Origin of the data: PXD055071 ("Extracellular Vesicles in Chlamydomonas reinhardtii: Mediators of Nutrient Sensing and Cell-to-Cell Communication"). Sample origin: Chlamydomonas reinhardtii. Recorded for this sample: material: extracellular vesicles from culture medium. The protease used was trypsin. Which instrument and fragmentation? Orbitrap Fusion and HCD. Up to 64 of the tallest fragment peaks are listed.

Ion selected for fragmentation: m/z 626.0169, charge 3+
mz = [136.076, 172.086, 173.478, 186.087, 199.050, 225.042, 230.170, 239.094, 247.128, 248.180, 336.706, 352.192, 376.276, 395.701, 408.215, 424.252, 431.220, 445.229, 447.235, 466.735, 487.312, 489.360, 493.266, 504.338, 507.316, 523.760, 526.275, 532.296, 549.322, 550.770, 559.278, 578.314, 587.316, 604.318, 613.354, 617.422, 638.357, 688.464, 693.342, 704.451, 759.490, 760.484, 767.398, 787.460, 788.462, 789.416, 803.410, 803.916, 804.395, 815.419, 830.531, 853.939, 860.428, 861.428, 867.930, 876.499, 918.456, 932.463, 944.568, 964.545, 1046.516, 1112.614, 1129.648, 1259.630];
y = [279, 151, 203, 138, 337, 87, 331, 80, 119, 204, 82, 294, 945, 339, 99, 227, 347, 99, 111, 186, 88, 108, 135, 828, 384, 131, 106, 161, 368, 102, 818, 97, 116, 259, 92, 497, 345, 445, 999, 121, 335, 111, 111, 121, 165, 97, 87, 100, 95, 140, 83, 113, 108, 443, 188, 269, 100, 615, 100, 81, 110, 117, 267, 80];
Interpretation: (tmt)-GYQDPAANAAAIQK(tmt)
Confidence: 99%
PTMs: a TMT 6/10/11-plex tag on the N-terminus and a TMT 6/10/11-plex tag on K14 | Elemental formula: C77[13C]8H136N20[15N]2O25 | Precursor error: +1.7 ppm | Matched intensity: 42% | Cleavages seen: 10 of 13 | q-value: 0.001 | Measured neutral mass: 1875.029 Da | Order taken from the database: G1-Q3, P5-A6
Peak annotations: [(136.076, "Imm-Y"), (230.170, "intact tag"), (376.276, "y1"), (487.312, "y2-NH3"), (504.338, "y2"), (578.314, "b3"), (617.422, "y3"), (688.464, "y4"), (693.342, "b4"), (759.490, "y5"), (830.531, "y6"), (861.428, "b6"), (932.463, "b7"), (944.568, "y7"), (1046.516, "b8"), (1259.630, "b11")]